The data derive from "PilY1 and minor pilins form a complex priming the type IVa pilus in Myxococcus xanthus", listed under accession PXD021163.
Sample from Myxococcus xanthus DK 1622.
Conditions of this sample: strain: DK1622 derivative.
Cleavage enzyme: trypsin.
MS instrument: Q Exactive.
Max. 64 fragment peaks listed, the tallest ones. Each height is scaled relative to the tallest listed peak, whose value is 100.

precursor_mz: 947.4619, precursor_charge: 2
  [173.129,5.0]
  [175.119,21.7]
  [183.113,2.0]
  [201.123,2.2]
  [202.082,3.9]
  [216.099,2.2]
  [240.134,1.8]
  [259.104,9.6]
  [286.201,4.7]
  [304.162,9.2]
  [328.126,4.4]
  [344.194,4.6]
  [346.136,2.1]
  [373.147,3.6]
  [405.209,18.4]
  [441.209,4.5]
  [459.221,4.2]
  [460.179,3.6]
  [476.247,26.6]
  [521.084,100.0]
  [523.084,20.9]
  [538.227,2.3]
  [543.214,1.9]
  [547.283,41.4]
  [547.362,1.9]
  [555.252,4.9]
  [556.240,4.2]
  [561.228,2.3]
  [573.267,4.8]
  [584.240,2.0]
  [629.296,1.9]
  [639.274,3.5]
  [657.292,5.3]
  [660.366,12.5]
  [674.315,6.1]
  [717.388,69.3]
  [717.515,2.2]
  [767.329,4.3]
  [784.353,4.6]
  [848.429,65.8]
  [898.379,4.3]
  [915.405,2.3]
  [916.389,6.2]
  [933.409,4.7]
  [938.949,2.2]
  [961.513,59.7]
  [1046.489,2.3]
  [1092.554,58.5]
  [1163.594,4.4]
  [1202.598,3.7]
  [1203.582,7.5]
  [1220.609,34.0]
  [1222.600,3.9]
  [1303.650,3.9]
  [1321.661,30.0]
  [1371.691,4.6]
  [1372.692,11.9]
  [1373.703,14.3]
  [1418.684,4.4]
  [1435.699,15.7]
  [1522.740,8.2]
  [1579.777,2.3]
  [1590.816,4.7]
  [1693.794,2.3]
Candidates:
1) LSGGGSNTQMLMGLAATER 99%
Molecular formula: C76H132N24O28S2
Calculated mass: 1892.9084 Da
Error: +0.4 ppm
Explained intensity: 72%
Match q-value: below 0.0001
Protein match: Lipoprotein (MXAN_2423, Q1D9N0)
Organism: Myxococcus xanthus
Residues the ladder does not order: L1-S2
Interpreted peaks:
  [173.129,5.0] a2
  [175.119,21.7] y1
  [183.113,2.0] b2-H2O
  [201.123,2.2] b2
  [202.082,3.9] int. SN
  [216.099,2.2] int. NT
  [240.134,1.8] b3-H2O
  [259.104,9.6] int. GSN
  [286.201,4.7] unknown
  [304.162,9.2] y2
  [328.126,4.4] unknown
  [344.194,4.6] unknown
  [346.136,2.1] unknown
  [373.147,3.6] unknown
  [405.209,18.4] y3
  [441.209,4.5] b6-H2O
  [459.221,4.2] b6
  [460.179,3.6] unknown
  [476.247,26.6] y4
  [521.084,100.0] unknown
  [523.084,20.9] unknown
  [538.227,2.3] unknown
  [543.214,1.9] unknown
  [547.283,41.4] y5
  [547.362,1.9] unknown
  [555.252,4.9] b7-H2O
  [556.240,4.2] b7-NH3
  [561.228,2.3] unknown
  [573.267,4.8] b7
  [584.240,2.0] unknown
  [629.296,1.9] unknown
  [639.274,3.5] unknown
  [657.292,5.3] unknown
  [660.366,12.5] y6
  [674.315,6.1] b8
  [717.388,69.3] y7
  [717.515,2.2] unknown
  [767.329,4.3] unknown
  [784.353,4.6] b9-H2O
  [848.429,65.8] y8
  [898.379,4.3] unknown
  [915.405,2.3] b10-H2O
  [916.389,6.2] b10-NH3
  [933.409,4.7] b10
  [938.949,2.2] p-NH3 2+
  [961.513,59.7] y9
  [1046.489,2.3] b11
  [1092.554,58.5] y10
  [1163.594,4.4] unknown
  [1202.598,3.7] y11-H2O
  [1203.582,7.5] y11-NH3
  [1220.609,34.0] y11
  [1222.600,3.9] unknown
  [1303.650,3.9] y12-H2O
  [1321.661,30.0] y12
  [1371.691,4.6] unknown
  [1372.692,11.9] unknown
  [1373.703,14.3] unknown
  [1418.684,4.4] b15
  [1435.699,15.7] y13
  [1522.740,8.2] y14
  [1579.777,2.3] unknown
  [1590.816,4.7] unknown
  [1693.794,2.3] y17